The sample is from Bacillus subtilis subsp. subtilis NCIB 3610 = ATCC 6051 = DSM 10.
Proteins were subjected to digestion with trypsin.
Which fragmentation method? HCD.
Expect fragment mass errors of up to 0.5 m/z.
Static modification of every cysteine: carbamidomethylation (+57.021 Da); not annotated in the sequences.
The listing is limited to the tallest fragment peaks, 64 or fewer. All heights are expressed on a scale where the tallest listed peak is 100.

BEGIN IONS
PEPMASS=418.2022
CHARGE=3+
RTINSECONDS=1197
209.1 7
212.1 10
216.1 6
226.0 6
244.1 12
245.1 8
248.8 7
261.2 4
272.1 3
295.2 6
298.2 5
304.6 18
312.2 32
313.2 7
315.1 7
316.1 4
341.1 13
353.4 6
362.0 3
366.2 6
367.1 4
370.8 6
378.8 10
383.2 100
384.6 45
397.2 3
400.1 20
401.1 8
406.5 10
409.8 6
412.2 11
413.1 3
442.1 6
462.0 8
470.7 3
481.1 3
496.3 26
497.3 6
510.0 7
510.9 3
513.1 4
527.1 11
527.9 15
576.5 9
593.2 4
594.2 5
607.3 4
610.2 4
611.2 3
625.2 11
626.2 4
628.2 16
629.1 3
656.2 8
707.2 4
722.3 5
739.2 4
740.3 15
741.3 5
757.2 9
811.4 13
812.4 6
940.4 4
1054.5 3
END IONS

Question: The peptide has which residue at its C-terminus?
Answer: It is arginine (R).

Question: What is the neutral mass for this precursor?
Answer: M = (m/z − 1.00728) × 3 = 1251.585 Da.

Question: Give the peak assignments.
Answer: 383.2 = y3+; 384.6 = y10+++; 312.2 = y2+; 496.3 = y4+; 304.6 = y5-NH3++ or y5-H2O++; 628.2 = b6+; 740.3 = y6+; 527.9 = y9++; 811.4 = y7+; 412.2 = prec-H2O+++; 625.2 = y5+; 406.5 = y7++; 576.5 = y10++; 757.2 = b7+; 497.3 = y4+ 13C; 442.1 = b4+; 812.4 = y7+ 13C; 366.2 = y3-NH3+; 722.3 = y6-H2O+; 741.3 = y6+ 13C; 513.1 = b5+; 607.3 = y5-H2O+; 940.4 = y8+; 626.2 = y5+ 13C; 610.2 = b6-H2O+; 1054.5 = y9+; 629.1 = b6+ 13C; 470.7 = y8++

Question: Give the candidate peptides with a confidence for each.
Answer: TPNEADEIAHR
Estimated probability: 99%

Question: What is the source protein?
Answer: DEAD-box ATP-dependent RNA helicase CshB (cshB, P54475), residues 392 to 402.